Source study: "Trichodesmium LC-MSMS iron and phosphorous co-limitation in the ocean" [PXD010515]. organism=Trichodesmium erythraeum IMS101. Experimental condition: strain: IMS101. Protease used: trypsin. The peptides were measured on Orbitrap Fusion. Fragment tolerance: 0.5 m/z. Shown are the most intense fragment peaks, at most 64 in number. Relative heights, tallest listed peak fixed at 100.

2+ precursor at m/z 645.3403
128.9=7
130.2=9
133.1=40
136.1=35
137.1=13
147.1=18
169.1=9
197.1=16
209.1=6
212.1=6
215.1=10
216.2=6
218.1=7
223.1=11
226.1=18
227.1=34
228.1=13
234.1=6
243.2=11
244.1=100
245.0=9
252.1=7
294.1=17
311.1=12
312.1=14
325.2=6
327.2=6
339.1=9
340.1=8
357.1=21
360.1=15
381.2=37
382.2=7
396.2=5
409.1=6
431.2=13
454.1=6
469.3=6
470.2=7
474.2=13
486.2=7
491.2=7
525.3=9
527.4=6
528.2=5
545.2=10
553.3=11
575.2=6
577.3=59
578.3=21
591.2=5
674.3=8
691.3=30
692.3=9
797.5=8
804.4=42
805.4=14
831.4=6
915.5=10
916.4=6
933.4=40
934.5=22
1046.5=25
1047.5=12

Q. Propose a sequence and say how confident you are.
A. DQIEINPVYAK 99%

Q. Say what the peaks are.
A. 147.1 is y1, 218.1 is y2, 381.2 is y3, 577.3 is y5, 691.3 is y6, 804.4 is y7, 933.4 is y8, 1046.5 is y9, 244.1 is b2, 357.1 is b3, 486.2 is b4, 674.3 is y6-NH3, 915.5 is y8-H2O, 226.1 is b2-H2O, 227.1 is b2-NH3, 339.1 is b3-H2O, 469.3 is b4-NH3, 136.1 is imm Y, 382.2 is y3 isotope, 578.3 is y5 isotope, 692.3 is y6 isotope, 805.4 is y7 isotope, 934.5 is y8 isotope, 1047.5 is y9 isotope

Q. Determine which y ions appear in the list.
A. y1, y2, y3, y5, y6, y7, y8 and y9.

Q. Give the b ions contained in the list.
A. b2, b3 and b4.

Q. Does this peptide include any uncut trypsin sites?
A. No missed sites.

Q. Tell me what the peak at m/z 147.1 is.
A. m/z 147.1 is identified as y1, representing the last residue (K), charge 1+.